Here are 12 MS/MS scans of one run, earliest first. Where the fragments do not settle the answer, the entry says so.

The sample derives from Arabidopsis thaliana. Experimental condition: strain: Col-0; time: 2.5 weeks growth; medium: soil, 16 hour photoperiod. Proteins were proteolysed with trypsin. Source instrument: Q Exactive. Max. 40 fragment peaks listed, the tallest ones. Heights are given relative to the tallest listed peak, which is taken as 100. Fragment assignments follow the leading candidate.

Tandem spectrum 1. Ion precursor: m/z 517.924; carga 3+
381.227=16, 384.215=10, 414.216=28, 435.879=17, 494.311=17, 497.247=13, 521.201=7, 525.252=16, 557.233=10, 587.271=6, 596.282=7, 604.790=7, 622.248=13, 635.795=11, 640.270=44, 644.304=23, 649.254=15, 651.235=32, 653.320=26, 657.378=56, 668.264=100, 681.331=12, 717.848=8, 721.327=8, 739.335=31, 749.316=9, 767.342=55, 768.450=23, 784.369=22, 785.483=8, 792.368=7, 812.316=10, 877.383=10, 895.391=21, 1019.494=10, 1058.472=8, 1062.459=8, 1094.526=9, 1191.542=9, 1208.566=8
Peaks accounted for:
y(3): 381.227
y(4): 494.311
y(5): 657.378
y(9): 1094.526
y(10): 1208.566
y(10)(2+): 604.790
y(11)(2+): 653.320
y(11)(3+): 435.879
b(6): 668.264
b(7): 767.342
b(8): 895.391
b(9): 1058.472
y(8)-H2O: 1019.494
y(10)-NH3: 1191.542
y(10)-NH3(2+): 596.282
y(11)-H2O(2+): 644.304
y(12)-H2O(2+): 717.848
b(5)-H2O: 497.247
b(6)-NH3: 651.235
b(7)-H2O: 749.316
b(8)-H2O: 877.383
a(6): 640.270
int. YLH: 414.216
int. PNGE(+23.96)V: 521.201
int. PNGE(+23.96)VQ: 649.254
Best match: VFPNGEVQYLHPK, carrying an aluminium ion in place of three protons (+23.958 Da) at an undetermined site, very likely, 90%

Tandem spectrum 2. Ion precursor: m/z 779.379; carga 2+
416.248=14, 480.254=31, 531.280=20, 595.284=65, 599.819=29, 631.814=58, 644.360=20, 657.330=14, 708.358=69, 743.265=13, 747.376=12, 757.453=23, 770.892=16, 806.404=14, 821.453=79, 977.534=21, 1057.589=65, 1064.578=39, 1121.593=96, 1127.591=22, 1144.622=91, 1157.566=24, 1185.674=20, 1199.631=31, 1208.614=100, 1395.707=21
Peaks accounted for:
y(4): 480.254
y(5): 595.284
y(6): 708.358
y(7): 821.453
y(8): 977.534
y(9): 1064.578
y(10): 1121.593
y(11): 1208.614
y(5)-CH4SO: 531.280
y(7)-CH4SO: 757.453
Best match: YGESGSK(+27.99)LIDM(+15.99)SVK, very likely, 90%

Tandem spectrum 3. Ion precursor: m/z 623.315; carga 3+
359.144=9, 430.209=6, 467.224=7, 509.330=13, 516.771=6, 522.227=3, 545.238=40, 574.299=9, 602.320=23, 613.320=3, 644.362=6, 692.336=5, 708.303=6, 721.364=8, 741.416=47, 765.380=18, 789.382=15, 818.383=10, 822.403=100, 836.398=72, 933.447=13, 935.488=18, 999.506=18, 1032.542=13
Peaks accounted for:
y(5): 602.320
y(6): 765.380
y(7): 822.403
y(8): 935.488
y(9): 1032.542
y(9)(2+): 516.771
b(6): 574.299
b(7): 721.364
b(8): 836.398
b(9): 933.447
b(9)(2+): 467.224
b(8)-H2O: 818.383
int. PGGAF: 430.209
int. PGGAFD: 545.238
Best match: KYPGGAFDPLGYSK(+27.99)DPK, long shot, 35%

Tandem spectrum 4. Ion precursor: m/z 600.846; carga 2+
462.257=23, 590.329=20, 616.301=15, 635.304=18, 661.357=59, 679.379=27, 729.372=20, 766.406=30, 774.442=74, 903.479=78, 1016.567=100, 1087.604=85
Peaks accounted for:
y(4): 462.257
y(6): 661.357
y(7): 774.442
y(8): 903.479
y(9): 1016.567
y(10): 1087.604
Best match: IALELAQSLKD, near certain, 99%

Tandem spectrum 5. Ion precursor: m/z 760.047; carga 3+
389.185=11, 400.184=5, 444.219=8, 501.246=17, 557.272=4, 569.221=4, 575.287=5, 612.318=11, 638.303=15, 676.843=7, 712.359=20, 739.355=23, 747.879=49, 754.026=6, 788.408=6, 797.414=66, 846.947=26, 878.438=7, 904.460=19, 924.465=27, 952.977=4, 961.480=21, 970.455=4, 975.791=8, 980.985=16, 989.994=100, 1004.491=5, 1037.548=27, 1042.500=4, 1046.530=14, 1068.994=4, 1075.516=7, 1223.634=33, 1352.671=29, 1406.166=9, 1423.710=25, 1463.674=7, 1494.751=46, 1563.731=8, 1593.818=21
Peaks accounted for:
y(4): 444.219
y(5): 501.246
y(6): 638.303
y(7): 739.355
y(8): 924.465
y(9): 1037.548
y(10): 1223.634
y(10)(2+): 612.318
y(11): 1352.671
y(11)(2+): 676.843
y(12): 1423.710
y(12)(2+): 712.359
y(13): 1494.751
y(13)(2+): 747.879
y(14): 1593.818
y(14)(2+): 797.414
y(15)(2+): 846.947
y(16)(2+): 904.460
y(17)(2+): 961.480
y(18)(2+): 989.994
y(19)(2+): 1046.530
y(14)-H2O(2+): 788.408
y(17)-NH3(2+): 952.977
y(18)-H2O(2+): 980.985
b(6)-NH3: 569.221
int. LGND: 400.184
Best match: DALGNDVVAAEWLK(+57.02)THGPGDR, likely, 75%

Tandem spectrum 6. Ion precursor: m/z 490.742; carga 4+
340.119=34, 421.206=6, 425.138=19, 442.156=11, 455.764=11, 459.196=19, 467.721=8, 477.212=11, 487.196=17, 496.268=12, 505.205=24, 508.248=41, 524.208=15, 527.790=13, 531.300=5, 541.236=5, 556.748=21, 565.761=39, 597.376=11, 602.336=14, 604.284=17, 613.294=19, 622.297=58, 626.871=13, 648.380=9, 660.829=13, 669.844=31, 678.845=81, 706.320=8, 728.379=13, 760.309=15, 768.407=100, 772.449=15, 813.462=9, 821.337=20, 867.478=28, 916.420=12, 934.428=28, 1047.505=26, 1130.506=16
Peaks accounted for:
y(6): 760.309
y(7): 916.420
y(8)(2+): 508.248
y(9): 1130.506
y(9)(2+): 565.761
y(10)(2+): 622.297
y(11)(2+): 678.845
y(12)(2+): 728.379
b(4): 505.205
b(5): 604.284
y(3)-H2O: 421.206
y(9)-H2O(2+): 556.748
y(10)-H2O(2+): 613.294
y(11)-H2O(2+): 669.844
b(3)-H2O: 340.119
b(4)-H2O: 487.196
a(4): 477.212
Best match: ENNFVILDVRPEAEYK, carrying an aluminium ion in place of three protons (+23.958 Da) at an undetermined site, toss-up, 40%

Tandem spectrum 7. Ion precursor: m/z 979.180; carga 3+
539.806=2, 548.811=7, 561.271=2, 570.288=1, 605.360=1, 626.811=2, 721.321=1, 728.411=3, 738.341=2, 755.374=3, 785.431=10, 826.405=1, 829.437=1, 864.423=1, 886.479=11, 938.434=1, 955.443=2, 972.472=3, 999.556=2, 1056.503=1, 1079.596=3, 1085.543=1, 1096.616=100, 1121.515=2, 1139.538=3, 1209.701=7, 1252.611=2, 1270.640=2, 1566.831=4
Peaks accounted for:
y(7): 728.411
y(8): 785.431
y(9): 886.479
y(10): 999.556
y(11): 1096.616
y(11)(2+): 548.811
y(12): 1209.701
y(12)(2+): 605.360
y(15): 1566.831
b(8): 755.374
b(9): 826.405
b(10): 955.443
b(11): 1056.503
b(13): 1270.640
y(11)-NH3: 1079.596
y(11)-H2O(2+): 539.806
b(8)-NH3: 738.341
b(10)-NH3: 938.434
b(12)-H2O: 1139.538
b(13)-H2O: 1252.611
Best match: INANADGVAETTIVDNQIPLTGPNSVVGR, very likely, 90%

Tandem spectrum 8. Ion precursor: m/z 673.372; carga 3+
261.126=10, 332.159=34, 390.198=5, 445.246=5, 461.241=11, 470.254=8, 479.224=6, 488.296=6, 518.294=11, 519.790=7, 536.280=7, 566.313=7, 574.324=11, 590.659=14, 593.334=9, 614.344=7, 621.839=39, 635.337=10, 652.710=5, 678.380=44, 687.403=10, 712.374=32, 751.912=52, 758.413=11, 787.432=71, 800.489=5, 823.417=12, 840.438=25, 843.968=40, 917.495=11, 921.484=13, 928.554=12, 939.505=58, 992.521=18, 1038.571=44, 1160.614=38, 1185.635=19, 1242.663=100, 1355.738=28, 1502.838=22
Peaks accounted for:
y(5): 518.294
y(6): 712.374
y(7): 840.438
y(8): 939.505
y(8)(2+): 470.254
y(9): 1038.571
y(9)(2+): 519.790
y(10): 1185.635
y(10)(2+): 593.334
y(11): 1242.663
y(11)(2+): 621.839
y(12): 1355.738
y(12)(2+): 678.380
y(13): 1502.838
y(13)(2+): 751.912
y(14)(2+): 787.432
y(15)(2+): 843.968
y(16)(2+): 917.495
b(3): 332.159
b(4): 445.246
y(7)-NH3: 823.417
y(8)-H2O: 921.484
y(8)-H2O(2+): 461.241
b(7)-H2O: 758.413
int. M(+15.99)L: 261.126
Best match: LAM(+15.99)LAFLGFVVQH(+57.02)NVTGK, very likely, 90%

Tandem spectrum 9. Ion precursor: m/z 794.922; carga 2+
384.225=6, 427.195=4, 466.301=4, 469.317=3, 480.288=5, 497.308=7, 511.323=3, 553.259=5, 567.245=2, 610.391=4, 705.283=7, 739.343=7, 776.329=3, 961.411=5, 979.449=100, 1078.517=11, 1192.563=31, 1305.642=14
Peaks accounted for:
y(5): 553.259
y(6): 739.343
y(8): 979.449
y(9): 1078.517
y(10): 1192.563
y(11): 1305.642
b(5): 511.323
b(6): 610.391
int. PE(+14.02)W: 427.195
int. PE(+14.02)WYD: 705.283
int. PE(+14.02)WYDA: 776.329
Best match: IGIINVPE(+14.02)WYDAGK, toss-up, 40%

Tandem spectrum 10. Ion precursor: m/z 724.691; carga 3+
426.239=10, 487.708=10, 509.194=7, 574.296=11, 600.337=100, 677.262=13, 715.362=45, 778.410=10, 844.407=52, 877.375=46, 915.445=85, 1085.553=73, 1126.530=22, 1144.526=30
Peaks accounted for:
y(5): 600.337
y(6): 715.362
y(7): 844.407
y(8): 915.445
y(10): 1085.553
b(9): 877.375
b(12): 1144.526
b(12)-H2O: 1126.530
Best match: SLAGDNGFDPLGLAEDPENLK, very likely, 90%

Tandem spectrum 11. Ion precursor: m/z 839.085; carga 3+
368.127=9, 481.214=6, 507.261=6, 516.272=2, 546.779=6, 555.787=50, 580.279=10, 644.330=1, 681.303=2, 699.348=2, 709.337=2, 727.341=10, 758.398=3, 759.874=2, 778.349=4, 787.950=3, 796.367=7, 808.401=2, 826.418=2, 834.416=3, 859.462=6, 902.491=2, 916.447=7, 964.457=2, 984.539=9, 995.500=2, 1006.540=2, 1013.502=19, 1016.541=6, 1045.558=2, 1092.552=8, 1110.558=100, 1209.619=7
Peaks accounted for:
y(8): 644.330
y(12): 916.447
y(13): 1013.502
y(13)(2+): 507.261
y(14): 1110.558
y(14)(2+): 555.787
y(15): 1209.619
b(3): 368.127
b(4): 481.214
b(5): 580.279
y(13)-H2O: 995.500
y(14)-H2O: 1092.552
y(14)-H2O(2+): 546.779
int. PYATFF: 727.341
Best match: GYM(+15.99)LVPYATFFVPPGTGGGGGGTPAK, very likely, 90%

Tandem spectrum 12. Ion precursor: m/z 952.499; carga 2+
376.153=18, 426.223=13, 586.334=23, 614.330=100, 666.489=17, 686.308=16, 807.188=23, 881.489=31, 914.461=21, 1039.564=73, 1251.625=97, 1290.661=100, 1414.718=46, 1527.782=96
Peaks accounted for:
y(13): 1290.661
b(5): 614.330
b(8): 881.489
b(10): 1039.564
b(12): 1251.625
b(13): 1414.718
b(14): 1527.782
a(5): 586.334
int. PDY: 376.153
Best match: KGEWLPGLASPDYLTGSL, very likely, 90%